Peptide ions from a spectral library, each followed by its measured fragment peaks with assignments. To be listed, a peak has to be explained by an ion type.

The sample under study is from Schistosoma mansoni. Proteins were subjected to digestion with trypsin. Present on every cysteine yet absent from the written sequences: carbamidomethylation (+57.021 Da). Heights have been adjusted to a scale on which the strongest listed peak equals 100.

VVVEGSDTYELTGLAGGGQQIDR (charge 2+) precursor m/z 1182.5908
171.15 16 <a2>
175.12 50 <y1>
199.14 35 <b2>
201.12 11 <internal-VE-CO>
229.12 15 <internal-VE>
242.15 5 <internal-QI>
243.11 6 <internal-GGQ>
286.14 8 <internal-VEG>
290.15 4 <y2>
293.11 5 <internal-YE>
298.21 6 <b3>
361.14 5 <internal-GSDT>
716.37 5 <y6>
769.37 6 <b8-H2O>
773.39 13 <y7>
830.41 52 <y8>
884.43 5 <y9-NH3>
901.45 66 <y9>
1014.53 14 <y10>
1071.55 81 <y11>
1172.60 100 <y12>
1285.68 73 <y13>
1414.72 66 <y14>
1577.80 41 <y15>
1678.83 33 <y16>
1793.87 7 <y17>
1937.91 29 <y19>
ID confidence: 99%

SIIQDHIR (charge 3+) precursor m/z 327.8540
84.04 4 <imm(Q-NH3)>
86.10 100 <imm(L/I)>
88.04 2 <imm(D)>
110.07 15 <imm(H)>
112.09 3 <imm(R-NH3)>
158.09 4 <y1-NH3>
173.13 31 <a2>
175.12 23 <y1>
199.18 9 <internal-II-CO>
201.12 8 <b2>
223.16 2 <internal-HI-CO>
227.17 3 <internal-II>
242.15 1 <internal-IQ>
251.15 2 <internal-HI>
253.09 2 <internal-DH>
271.18 1 <y2-NH3>
288.20 5 <y2>
325.67 3 <y5-H2O++>
326.16 5 <y5-NH3++>
425.26 13 <y3>
540.29 7 <y4>
651.32 2 <y5-NH3>
668.35 8 <y5>
781.42 1 <y6>
ID confidence: 99%

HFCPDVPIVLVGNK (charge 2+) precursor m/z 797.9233
110.07 96 <imm(H)>
120.08 49 <imm(F)>
129.10 100 <y1-H2O>
130.09 25 <y1-NH3>
147.11 40 <y1>
257.14 79 <a2>
261.16 16 <y2>
285.13 90 <b2>
310.21 40 <internal-VPI>
312.15 20 <internal-PDV>
318.18 38 <y3>
373.12 20 <internal-CPD>
417.24 30 <y4>
423.30 32 <internal-PIVL>
445.16 20 <b3>
472.18 23 <internal-CPDV>
522.29 13 <internal-PDVPI>
522.37 19 <internal-PIVLV>
530.33 21 <y5>
621.36 13 <internal-PDVPIV>
657.24 16 <b5>
756.31 54 <b6>
839.53 41 <y8>
853.37 14 <b7>
966.45 57 <b8>
1065.52 24 <b9>
1150.68 14 <y11>
1310.70 11 <y12>
ID confidence: 99%

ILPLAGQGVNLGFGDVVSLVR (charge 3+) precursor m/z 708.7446
173.13 5 <internal-SL-CO>
175.12 28 <y1>
177.10 10 <internal-GF-CO>
183.11 4 <internal-SL-H2O>
183.15 16 <internal-LP-CO>
199.18 26 <a2>
200.14 6 <internal-NL-CO>
201.12 10 <internal-SL>
205.10 6 <internal-GF>
211.14 17 <internal-LP>
227.18 12 <b2>
228.13 5 <internal-NL>
243.11 4 <internal-GQG>
282.18 13 <internal-PLA>
320.12 6 <internal-FGD>
324.23 3 <b3>
339.20 6 <internal-PLAG>
387.27 4 <y3>
474.30 35 <y4>
524.28 15 <internal-PLAGQG>
573.37 57 <y5>
672.44 47 <y6>
787.46 18 <y7>
844.49 75 <y8>
991.56 45 <y9>
1048.58 100 <y10>
1161.64 8 <y11>
ID confidence: 99%